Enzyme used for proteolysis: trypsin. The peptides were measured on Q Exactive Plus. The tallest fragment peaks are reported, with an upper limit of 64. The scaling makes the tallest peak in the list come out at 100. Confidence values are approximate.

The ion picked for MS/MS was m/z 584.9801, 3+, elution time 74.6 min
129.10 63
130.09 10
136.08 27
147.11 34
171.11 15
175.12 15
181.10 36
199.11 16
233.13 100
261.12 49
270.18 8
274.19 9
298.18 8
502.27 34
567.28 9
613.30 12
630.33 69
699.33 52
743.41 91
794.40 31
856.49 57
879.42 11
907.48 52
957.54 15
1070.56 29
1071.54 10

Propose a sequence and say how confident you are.
PTVGETNPTIIQNNVR
Estimated confidence: 99%
Could also be: nothing close

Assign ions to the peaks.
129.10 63 ?
130.09 10 ?
136.08 27 ?
147.11 34 ?
171.11 15 a2
175.12 15 y1
181.10 36 b2-H2O
199.11 16 b2
233.13 100 ?
261.12 49 ?
270.18 8 a3
274.19 9 y2
298.18 8 b3
502.27 34 y4
567.28 9 b6-H2O
613.30 12 y5-NH3
630.33 69 y5
699.33 52 b7
743.41 91 y6
794.40 31 ?
856.49 57 y7
879.42 11 b9-H2O
907.48 52 ?
957.54 15 y8
1070.56 29 ?
1071.54 10 ?

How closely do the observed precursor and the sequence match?
Calc. m/z 584.9795, error +1.1 ppm.

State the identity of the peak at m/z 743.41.
That's y6 at m/z 743.41, in other words the last 6 residues (IQNNVR), charge 1+.

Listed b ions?
b2, b3 and b7.